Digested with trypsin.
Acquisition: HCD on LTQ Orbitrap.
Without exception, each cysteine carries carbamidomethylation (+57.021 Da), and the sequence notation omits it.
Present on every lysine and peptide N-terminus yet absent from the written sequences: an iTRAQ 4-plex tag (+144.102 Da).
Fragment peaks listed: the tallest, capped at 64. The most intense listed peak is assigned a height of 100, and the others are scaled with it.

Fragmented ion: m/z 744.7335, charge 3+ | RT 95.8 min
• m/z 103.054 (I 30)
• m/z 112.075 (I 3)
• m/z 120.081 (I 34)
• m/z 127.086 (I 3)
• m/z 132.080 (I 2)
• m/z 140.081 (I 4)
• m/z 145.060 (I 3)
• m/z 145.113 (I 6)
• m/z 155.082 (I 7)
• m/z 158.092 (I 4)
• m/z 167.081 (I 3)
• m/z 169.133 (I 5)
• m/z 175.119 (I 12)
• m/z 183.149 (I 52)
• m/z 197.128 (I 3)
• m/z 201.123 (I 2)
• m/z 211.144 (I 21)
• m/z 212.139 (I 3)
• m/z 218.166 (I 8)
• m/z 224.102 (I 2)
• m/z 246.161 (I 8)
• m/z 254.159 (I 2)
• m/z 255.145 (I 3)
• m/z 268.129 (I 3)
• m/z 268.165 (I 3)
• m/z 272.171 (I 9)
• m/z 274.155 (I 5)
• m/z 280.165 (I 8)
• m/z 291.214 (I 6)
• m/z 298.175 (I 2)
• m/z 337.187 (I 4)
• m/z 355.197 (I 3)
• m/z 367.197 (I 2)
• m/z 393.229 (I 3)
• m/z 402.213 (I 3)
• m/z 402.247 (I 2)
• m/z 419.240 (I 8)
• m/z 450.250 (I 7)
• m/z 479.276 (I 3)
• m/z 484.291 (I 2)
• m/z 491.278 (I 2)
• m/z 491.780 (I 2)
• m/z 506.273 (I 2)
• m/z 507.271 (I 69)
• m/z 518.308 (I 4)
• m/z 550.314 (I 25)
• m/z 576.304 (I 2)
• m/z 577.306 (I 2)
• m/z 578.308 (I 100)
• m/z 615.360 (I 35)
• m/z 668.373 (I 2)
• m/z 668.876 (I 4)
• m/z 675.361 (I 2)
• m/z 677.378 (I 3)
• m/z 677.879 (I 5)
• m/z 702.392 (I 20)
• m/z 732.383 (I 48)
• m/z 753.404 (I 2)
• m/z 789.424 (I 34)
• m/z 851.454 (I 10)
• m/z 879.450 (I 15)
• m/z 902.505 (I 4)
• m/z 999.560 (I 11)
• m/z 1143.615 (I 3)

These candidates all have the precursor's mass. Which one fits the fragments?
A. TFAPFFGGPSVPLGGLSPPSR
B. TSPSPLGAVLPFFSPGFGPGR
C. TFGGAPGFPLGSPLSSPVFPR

C fits best. Compare the matched b and y ions: 3 for A, 3 for B and 19 for C.

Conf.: confident
Identified fragments: 175.119 (y1); 272.171 (y2); 419.240 (y3); 518.308 (y4); 615.360 (y5); 702.392 (y6); 789.424 (y7); 902.505 (y8); 999.560 (y9); 1143.615 (y11); 677.378 (y13^2+); 246.161 (b1); 393.229 (b2); 450.250 (b3); 507.271 (b4); 578.308 (b5); 675.361 (b6); 732.383 (b7); 879.450 (b8); 158.092 (y1-NH3); 254.159 (y2-H2O); 255.145 (y2-NH3); 402.213 (y3-NH3); 491.278 (y9-H2O^2+); 491.780 (y9-NH3^2+); 668.373 (y13-H2O^2+); 668.876 (y13-NH3^2+); 218.166 (a1); 479.276 (a4); 550.314 (a5); 851.454 (a8); 127.086 (int. PG-CO); 145.060 (int. GS); 155.082 (int. PG); 169.133 (int. PV-CO); 183.149 (int. PL-CO); 197.128 (int. PV); 201.123 (int. LS); 211.144 (int. PL); 268.165 (int. PLG); 280.165 (int. SPL-H2O); 298.175 (int. SPL); 355.197 (int. PLGS); 120.081 (F immonium); 677.879 (y13^2+ M+1)